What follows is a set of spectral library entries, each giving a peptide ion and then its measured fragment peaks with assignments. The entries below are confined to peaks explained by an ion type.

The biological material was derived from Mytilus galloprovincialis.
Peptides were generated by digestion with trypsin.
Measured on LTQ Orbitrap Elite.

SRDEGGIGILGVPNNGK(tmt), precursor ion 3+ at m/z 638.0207
227.114 45 b_2-NH3
230.170 810 intact tag
376.276 445 y_1
433.297 409 y_2
488.210 64 b_4
530.314 47 y_3-NH3
547.340 443 y_3
585.227 67 b_6-NH3
602.253 161 b_6
644.358 197 y_4-NH3
661.383 585 y_4
687.341 156 a_7
715.336 75 b_7
741.410 62 y_5-NH3
744.363 111 a_8
755.333 48 b_8-NH3
758.436 928 y_5
772.359 999 b_8
857.447 745 a_9
885.444 508 b_9
970.532 245 a_10
998.527 51 b_10
1027.552 365 a_11
1055.548 584 b_11
How sure: near certain

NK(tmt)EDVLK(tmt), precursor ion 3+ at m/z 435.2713
102.054 136 imm(E)
230.170 834 intact tag
376.276 999 y_1
444.313 121 a_2
472.308 489 b_2
489.360 949 y_2
573.355 41 a_3
584.321 57 b_3-NH3
588.427 264 y_3
601.351 80 b_3
602.338 82 int K(tmt)ED
699.355 95 b_4-NH3
703.453 116 y_4
716.377 429 b_4
How sure: near certain